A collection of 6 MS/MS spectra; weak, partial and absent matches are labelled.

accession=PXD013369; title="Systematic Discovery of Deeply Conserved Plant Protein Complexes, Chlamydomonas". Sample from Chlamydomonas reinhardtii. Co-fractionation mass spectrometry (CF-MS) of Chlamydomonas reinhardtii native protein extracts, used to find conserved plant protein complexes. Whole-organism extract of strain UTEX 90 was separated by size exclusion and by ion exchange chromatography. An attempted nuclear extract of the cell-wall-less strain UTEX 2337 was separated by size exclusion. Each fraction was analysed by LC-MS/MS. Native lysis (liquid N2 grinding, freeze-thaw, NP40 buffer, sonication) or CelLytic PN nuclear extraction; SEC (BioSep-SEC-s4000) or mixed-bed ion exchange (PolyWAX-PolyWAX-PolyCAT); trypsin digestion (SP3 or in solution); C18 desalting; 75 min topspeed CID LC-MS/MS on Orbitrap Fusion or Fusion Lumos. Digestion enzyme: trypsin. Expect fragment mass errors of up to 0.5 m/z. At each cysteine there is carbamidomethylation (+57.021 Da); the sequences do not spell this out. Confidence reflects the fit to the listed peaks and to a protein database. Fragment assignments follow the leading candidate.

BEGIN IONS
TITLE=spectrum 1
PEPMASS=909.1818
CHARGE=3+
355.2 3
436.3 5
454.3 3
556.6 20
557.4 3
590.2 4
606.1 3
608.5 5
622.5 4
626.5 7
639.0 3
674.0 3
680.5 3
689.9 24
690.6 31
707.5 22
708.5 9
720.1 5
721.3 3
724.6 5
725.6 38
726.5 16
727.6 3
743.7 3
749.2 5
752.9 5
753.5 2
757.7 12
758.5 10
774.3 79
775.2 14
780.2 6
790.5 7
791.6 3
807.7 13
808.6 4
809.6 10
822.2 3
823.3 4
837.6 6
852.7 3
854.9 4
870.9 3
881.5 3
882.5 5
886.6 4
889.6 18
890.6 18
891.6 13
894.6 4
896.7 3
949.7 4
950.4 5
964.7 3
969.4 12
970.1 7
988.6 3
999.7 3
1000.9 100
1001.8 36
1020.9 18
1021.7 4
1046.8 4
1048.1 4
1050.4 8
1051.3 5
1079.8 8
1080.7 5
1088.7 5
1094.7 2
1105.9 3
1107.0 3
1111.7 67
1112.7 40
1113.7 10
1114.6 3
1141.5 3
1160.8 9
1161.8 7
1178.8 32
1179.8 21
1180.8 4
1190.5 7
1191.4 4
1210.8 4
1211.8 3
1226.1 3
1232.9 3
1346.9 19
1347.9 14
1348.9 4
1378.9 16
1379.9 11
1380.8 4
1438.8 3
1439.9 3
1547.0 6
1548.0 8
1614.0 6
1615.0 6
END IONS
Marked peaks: 886.6 is y10, 1111.7 is y12, 556.6 is y12^2, 1210.8 is y13, 1378.9 is y15, 689.9 is y15^2, 1547.0 is y17, 774.3 is y17^2, 1000.9 is y22^2, 626.5 is b7, 964.7 is b11, 1079.8 is b12, 1178.8 is b13, 1346.9 is b15, 674.0 is b15^2, 1614.0 is b18, 807.7 is b18^2, 753.5 is y9-H2O, 608.5 is b7-H2O, 707.5 is b8-H2O, 1160.8 is b13-H2O, 725.6 is b8 or y16^2, 708.5 is b8-H2O 13C, 1080.7 is b12 13C, 1112.7 is y12 13C, 1161.8 is b13-H2O 13C, 1179.8 is b13 13C, 1211.8 is y13 13C, 1347.9 is b15 13C, 1379.9 is y15 13C, 1548.0 is y17 13C, 1615.0 is b18 13C
Peptide matches:
  LVAAGTLVPAADVPAPAVPQDLAAAVAAGK isolated at M+1 80%
  LVAAGTLVPAADVPAPAVPQ[Deamidated]DLAAAVAAGK 10%

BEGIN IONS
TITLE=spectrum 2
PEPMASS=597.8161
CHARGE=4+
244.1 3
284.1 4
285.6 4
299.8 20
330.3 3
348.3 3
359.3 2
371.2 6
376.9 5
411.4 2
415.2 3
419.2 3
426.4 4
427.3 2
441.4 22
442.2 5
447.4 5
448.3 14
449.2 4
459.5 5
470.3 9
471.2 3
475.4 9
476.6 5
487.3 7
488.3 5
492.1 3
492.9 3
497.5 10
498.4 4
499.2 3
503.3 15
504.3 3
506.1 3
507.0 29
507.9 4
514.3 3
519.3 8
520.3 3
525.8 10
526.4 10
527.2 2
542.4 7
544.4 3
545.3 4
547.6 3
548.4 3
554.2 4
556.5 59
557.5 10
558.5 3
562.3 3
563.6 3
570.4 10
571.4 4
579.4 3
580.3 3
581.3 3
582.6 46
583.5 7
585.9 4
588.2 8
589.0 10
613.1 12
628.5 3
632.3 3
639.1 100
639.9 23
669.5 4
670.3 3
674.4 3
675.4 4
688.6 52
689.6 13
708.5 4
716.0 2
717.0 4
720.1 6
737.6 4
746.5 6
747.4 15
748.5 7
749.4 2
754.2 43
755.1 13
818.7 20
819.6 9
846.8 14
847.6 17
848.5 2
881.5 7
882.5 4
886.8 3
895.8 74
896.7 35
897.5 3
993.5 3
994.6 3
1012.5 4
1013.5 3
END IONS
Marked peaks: 475.4 is y8^2, 525.8 is y9^2, 582.6 is y10^2, 639.1 is y11^2, 688.6 is y12^2, 754.2 is y13^2, 503.3 is y13^3, 818.7 is y14^2, 846.8 is y15^2, 895.8 is y16^2, 371.2 is b3, 470.3 is b4, 299.8 is b5^2, 881.5 is b8, 441.4 is b8^2, 1012.5 is b9, 507.0 is b9^2, 556.5 is b10^2, 613.1 is b11^2, 570.4 is a5, 471.2 is b4 13C, 882.5 is b8 13C
Peptide matches:
  VRDVQPGEMVIITEEGKLMSR isolated at M+1 99%
Order not fixed by the main ion series: V1-D3, E14-R21

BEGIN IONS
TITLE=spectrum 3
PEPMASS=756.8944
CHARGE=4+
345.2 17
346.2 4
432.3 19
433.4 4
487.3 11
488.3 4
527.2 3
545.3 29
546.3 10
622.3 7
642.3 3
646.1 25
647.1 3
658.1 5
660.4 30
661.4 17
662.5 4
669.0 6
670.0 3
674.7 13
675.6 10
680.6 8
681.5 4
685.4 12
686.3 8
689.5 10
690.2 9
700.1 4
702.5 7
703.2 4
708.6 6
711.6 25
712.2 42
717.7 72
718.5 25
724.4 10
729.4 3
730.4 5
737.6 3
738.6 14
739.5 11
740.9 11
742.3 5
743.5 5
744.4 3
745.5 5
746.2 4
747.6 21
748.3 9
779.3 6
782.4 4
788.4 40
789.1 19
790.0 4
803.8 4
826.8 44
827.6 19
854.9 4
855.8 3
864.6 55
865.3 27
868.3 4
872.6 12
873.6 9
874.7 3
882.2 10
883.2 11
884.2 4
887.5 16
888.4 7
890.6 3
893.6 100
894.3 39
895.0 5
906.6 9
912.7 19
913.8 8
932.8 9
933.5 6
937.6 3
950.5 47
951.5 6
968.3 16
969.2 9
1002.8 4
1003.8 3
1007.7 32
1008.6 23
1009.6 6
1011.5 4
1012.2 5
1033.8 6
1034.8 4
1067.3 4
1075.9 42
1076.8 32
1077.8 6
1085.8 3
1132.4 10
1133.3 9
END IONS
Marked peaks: 345.2 is y3, 432.3 is y4, 545.3 is y5, 660.4 is y6, 872.6 is y8, 932.8 is b16^2, 968.3 is b17^2, 1075.9 is b19^2, 717.7 is b19^3, 1132.4 is b20^2, 788.4 is b21^3, 826.8 is b22^3, 864.6 is b23^3, 893.6 is b24^3, 642.3 is y6-H2O, 685.4 is a6, 433.4 is y4 13C, 546.3 is y5 13C, 661.4 is y6 13C
Peptide matches:
  ANFSHRPERPLTAQEEASQLVDLSGIR isolated at M+3 75%
  AN[Deamidated]FSHRPERPLTAQEEASQLVDLSGIR isolated at M+2 15%
  ANFSHRPERPLTAQ[Deamidated]EEASQLVDLSGIR isolated at M+2 10%

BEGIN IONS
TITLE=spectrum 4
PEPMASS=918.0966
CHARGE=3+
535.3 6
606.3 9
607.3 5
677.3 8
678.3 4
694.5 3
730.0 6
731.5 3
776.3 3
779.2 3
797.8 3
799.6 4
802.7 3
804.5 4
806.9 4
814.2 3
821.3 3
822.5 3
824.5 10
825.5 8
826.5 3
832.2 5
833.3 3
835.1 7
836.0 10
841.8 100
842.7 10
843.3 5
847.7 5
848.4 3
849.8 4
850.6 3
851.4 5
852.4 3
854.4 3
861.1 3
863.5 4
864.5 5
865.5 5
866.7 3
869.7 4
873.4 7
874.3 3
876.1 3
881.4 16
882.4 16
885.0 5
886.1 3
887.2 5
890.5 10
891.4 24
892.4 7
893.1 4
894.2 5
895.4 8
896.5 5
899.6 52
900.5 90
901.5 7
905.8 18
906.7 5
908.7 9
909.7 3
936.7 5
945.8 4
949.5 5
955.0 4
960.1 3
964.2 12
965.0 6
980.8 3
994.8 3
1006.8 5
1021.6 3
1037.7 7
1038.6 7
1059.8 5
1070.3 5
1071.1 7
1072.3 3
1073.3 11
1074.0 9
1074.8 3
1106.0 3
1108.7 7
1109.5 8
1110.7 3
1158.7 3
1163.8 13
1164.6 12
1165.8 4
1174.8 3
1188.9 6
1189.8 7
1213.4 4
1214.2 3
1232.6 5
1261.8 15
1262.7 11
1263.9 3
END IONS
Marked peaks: 535.3 is y4, 606.3 is y5, 677.3 is y6, 824.5 is y7, 895.4 is y8, 1163.8 is y20^2, 1261.8 is y22^2, 841.8 is y22^3, 854.4 is b7, 964.2 is b17^2, 1073.3 is b19^2, 678.3 is y6 13C, 896.5 is y8 13C
Peptide matches:
  DLPVWQDEVACRGEEAAFAACSLR isolated at M+2 98%
Order not fixed by the main ion series: D1-L2, P3-V4, W5-D7, E8-A16, C21-R24

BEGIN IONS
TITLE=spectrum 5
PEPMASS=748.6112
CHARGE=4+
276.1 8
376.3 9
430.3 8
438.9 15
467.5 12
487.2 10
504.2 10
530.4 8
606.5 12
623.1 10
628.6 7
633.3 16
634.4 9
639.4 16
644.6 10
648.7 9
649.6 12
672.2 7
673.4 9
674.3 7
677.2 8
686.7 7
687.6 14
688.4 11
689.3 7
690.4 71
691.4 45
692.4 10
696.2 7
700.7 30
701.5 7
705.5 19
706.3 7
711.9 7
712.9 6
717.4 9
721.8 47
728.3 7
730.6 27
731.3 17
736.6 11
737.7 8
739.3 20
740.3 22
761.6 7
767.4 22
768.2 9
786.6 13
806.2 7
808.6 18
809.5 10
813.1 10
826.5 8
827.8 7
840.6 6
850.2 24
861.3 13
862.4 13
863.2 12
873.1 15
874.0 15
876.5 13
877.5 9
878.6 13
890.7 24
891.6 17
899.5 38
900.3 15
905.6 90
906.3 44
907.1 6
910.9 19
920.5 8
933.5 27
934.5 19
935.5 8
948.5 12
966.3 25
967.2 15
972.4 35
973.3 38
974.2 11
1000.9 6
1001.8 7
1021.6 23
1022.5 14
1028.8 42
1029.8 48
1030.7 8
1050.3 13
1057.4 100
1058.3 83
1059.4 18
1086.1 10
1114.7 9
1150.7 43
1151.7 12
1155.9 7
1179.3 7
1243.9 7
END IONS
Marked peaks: 376.3 is y4, 504.2 is y5, 633.3 is y6, 690.4 is y7, 876.5 is y8, 438.9 is y8^2, 933.5 is y9, 808.6 is y14^2, 873.1 is y15^2, 966.3 is y16^2, 644.6 is y16^3, 1001.8 is y17^2, 1050.3 is y18^2, 905.6 is y23^3, 530.4 is b9^2, 972.4 is b15^2, 1028.8 is b16^2, 1057.4 is b17^2, 1150.7 is b18^2, 1179.3 is b19^2, 1243.9 is b20^2, 672.2 is y7-H2O, 948.5 is y24^3 or b24^3, 934.5 is y9 13C
Peptide matches:
  FQ[Deamidated]EFKPLPAWEYKDYLGWGEQGDGK isolated at M+2 65%
  FQEFKPLPAWEYKDYLGWGEQGDGK isolated at M+3 25%

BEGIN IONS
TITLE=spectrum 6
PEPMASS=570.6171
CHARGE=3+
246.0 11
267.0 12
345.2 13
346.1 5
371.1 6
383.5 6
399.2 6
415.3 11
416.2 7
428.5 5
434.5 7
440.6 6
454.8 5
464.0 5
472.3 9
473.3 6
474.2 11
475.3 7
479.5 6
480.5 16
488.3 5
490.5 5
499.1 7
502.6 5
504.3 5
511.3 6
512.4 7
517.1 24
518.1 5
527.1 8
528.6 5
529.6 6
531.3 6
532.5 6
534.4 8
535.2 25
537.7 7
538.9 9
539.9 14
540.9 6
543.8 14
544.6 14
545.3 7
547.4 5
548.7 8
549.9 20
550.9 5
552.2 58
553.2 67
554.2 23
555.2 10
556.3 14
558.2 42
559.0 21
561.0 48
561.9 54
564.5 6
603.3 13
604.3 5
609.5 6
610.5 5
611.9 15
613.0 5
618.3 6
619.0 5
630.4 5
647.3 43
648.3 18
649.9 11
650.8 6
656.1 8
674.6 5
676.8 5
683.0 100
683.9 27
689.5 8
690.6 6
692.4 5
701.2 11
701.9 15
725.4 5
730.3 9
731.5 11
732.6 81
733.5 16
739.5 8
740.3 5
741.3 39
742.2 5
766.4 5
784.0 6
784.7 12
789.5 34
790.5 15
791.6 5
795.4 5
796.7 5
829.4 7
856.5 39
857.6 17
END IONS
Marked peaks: 345.2 is y3, 474.2 is y4, 603.3 is y5, 766.4 is y6, 730.3 is b7, 829.4 is b8, 415.3 is b8^2, 472.3 is b9^2, 683.0 is b12^2, 604.3 is y5 13C
Peptide matches:
  KMNVAADVNYEELGR isolated at M+1 99%
Order not fixed by the main ion series: K1-D7, L13-R15